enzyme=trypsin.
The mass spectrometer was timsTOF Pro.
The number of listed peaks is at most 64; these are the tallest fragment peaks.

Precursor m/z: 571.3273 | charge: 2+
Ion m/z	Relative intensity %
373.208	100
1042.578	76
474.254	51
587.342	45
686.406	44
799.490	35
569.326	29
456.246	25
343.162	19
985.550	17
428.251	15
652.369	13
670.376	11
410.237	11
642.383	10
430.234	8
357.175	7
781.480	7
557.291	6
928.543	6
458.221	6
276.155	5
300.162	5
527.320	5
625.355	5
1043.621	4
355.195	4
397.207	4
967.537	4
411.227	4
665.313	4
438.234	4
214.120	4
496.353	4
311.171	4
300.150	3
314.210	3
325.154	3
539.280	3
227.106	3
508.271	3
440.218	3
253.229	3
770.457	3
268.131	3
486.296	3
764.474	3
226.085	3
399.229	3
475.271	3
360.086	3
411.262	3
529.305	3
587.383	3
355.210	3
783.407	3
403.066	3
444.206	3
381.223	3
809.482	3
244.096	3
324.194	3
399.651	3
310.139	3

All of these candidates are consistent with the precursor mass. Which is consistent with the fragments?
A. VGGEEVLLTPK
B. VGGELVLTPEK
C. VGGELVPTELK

B - VGGELVLTPEK. The b and y ion matches total 6 for A, 12 for B and 10 for C.

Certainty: 0.99
Assigned peaks: b3 (214.120) | y2 (276.155) | internal-VLT (314.210) | b4-18 (325.154) | b4 (343.162) | y3-18 (355.195) | internal-GGEL (357.175) | y3 (373.208) | internal-VLTP (411.262) | a5 (428.251) | b5-18 (438.234) | b5 (456.246) | y4 (474.254) | y5-18 (569.326) | y5 (587.342) | y6 (686.406) | y7-18 (781.480) | y7 (799.490) | y8 (928.543) | y9-18 (967.537) | y9 (985.550) | y10 (1042.578)